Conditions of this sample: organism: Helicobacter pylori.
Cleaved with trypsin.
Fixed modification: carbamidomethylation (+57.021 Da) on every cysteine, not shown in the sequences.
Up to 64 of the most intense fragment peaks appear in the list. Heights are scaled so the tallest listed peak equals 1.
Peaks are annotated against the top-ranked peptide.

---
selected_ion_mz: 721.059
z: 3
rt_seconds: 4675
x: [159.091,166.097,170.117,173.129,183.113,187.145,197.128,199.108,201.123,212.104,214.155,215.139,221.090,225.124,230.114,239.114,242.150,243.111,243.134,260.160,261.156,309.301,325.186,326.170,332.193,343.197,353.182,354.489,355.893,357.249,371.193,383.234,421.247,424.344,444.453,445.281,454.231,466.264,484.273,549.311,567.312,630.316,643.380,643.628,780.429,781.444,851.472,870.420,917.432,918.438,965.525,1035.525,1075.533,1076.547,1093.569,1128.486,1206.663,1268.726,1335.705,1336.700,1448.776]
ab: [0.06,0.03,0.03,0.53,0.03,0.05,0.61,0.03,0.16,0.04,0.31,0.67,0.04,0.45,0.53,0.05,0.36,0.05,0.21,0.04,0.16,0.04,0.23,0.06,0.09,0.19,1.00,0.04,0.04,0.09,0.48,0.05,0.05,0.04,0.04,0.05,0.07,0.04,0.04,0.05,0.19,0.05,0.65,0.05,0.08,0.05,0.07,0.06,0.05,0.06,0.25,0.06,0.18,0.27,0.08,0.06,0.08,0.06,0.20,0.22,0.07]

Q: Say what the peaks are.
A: b3-18 353.182; a2 215.139; y6 643.380; internal-TQ 230.114; b3 371.193; b2-18 225.124; internal-LQ 242.150; internal-LQ-28 214.155; y10-17 1076.547; y9 965.525; y12 M+1 1336.700; b2 243.134; y12 1335.705; a3 343.197; b5-18 567.312; y2 261.156; y3 332.193; y7 780.429; y11 1206.663; y10 1093.569; y13 1448.776; y8 851.472; internal-QN 243.111; y4 445.281; b4 484.273; internal-TQ-18 212.104; b4-18 466.264; internal-PT 199.108

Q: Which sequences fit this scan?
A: ELQITQIELQNAHPTLANK [confident, 99%]

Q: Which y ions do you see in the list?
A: y2, y3, y4, y6, y7, y8, y9, y10, y11, y12 and y13.